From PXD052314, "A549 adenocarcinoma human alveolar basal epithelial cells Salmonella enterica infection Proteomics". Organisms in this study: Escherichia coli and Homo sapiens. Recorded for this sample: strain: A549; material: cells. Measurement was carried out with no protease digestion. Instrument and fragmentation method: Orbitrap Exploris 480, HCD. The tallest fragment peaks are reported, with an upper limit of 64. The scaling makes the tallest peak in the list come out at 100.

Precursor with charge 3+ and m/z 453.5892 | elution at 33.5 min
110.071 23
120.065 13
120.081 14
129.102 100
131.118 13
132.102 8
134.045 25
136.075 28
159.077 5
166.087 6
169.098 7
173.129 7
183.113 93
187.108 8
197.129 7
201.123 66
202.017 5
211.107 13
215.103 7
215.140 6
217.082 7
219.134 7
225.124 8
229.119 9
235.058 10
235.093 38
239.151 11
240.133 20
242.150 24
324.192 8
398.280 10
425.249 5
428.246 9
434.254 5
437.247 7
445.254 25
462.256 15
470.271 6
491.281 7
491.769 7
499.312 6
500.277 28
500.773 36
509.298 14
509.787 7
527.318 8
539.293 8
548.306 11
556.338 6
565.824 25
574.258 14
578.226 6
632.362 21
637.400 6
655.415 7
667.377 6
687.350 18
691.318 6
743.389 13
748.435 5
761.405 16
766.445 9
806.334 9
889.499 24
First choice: EVLQKEGLKVTD
Certainty: 99%
Other contenders: none
Elemental formula: C59H103N15O21 | Monoisotopic mass: 1357.7453 Da | Precursor mass error: +0.3 ppm | Bonds covered: 7 of 11 | Source protein: Uridine 5'-monophosphate synthase (UMPS, P11172) | Location: 137-148 | Observed mass: 1357.746 Da | Order not fixed by the main ion series: E1-V2, L3-Q4, G7-L8, K9-V10
Identified fragments:
y1+: 134.045
a2+: 201.123
b2-H2O+: 211.107
y2-H2O+: 217.082
b2+: 229.119
y2+: 235.093
b3-H2O+: 324.192
y8++: 445.254
y4+: 462.256
y9-H2O++: 500.277
y9-NH3++: 500.773
y10++: 565.824
y6+: 632.362
y7-H2O+: 743.389
y7+: 761.405
y8+: 889.499